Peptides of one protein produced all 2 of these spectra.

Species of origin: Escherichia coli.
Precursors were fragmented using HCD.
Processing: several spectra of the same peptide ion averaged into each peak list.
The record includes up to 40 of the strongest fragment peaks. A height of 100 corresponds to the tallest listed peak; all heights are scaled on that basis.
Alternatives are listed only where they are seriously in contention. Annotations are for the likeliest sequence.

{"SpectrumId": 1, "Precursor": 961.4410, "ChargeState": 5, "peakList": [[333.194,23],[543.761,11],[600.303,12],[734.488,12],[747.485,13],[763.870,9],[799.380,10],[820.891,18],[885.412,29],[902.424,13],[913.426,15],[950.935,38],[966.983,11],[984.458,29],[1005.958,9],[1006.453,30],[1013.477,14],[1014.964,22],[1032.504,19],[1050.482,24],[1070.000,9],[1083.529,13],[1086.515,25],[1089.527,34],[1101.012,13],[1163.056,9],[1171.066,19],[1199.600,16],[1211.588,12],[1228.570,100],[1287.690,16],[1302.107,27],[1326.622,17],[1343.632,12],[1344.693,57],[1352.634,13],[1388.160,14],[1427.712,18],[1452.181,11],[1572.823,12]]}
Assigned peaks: 1228.57: b20²⁺, 950.94: y16²⁺, 1089.53: b18²⁺, 1006.45: y17-NH3²⁺, 885.41: y15²⁺, 984.46: y8, 1302.11: b21²⁺, 1050.48: y18²⁺, 333.19: y2, 1014.96: y17²⁺, 1171.07: b19²⁺, 1032.50: b17²⁺, 820.89: y14²⁺, 1326.62: y11, 913.43: y7, 1388.16: b23²⁺, 1083.53: y9, 1101.01: y19²⁺, 1352.63: b22²⁺, 1343.63: b22-H2O²⁺, 1211.59: y10, 966.98: b16²⁺, 1452.18: b24²⁺, 799.38: y6, 763.87: y13²⁺, 1005.96: y17-H2O²⁺
Top hit: MGEIVTDRLEENFRELMNYDFTAQMENSLDQVANHEAEWK (prob. 0.99)

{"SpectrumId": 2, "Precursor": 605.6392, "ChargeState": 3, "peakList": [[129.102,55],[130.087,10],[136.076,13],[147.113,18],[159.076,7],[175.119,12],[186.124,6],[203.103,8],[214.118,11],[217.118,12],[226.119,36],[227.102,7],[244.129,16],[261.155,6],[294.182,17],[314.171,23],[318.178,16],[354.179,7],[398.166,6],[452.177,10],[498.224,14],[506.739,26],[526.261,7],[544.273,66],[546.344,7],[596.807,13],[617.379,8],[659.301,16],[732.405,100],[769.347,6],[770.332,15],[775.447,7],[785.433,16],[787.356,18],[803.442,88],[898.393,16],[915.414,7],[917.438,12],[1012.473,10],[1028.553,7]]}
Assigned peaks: 732.41: b6, 803.44: b7, 544.27: y5, 129.10: y1-H2O, 226.12: internal PQ, 506.74: y9²⁺, 147.11: y1, 787.36: y7, 785.43: b7-H2O, 318.18: y3, 898.39: y8-NH3, 659.30: y6, 244.13: y2-NH3, 770.33: y7-NH3, 498.22: y9-NH3²⁺, 136.08: imm. Y, 1012.47: y9, 130.09: y1-NH3, 617.38: b5, 1028.55: b9, 915.41: y8, 526.26: y5-H2O, 546.34: b4, 775.45: a7, 227.10: internal PE, 354.18: internal PQQ, 261.16: y2, 398.17: internal PEGN, 769.35: y7-H2O
Top hit: LRYLADAPQQDPEGNK (prob. 0.99)

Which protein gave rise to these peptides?
DNA topoisomerase 1 (topA, P06612).

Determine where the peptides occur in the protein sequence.
MGEIVTDRLEENFRELMNYDFTAQMENSLDQVANHEAEWK (522-561), LRYLADAPQQDPEGNK (811-826).

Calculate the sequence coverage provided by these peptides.
They account for 56 of the protein's 865 residues (6%).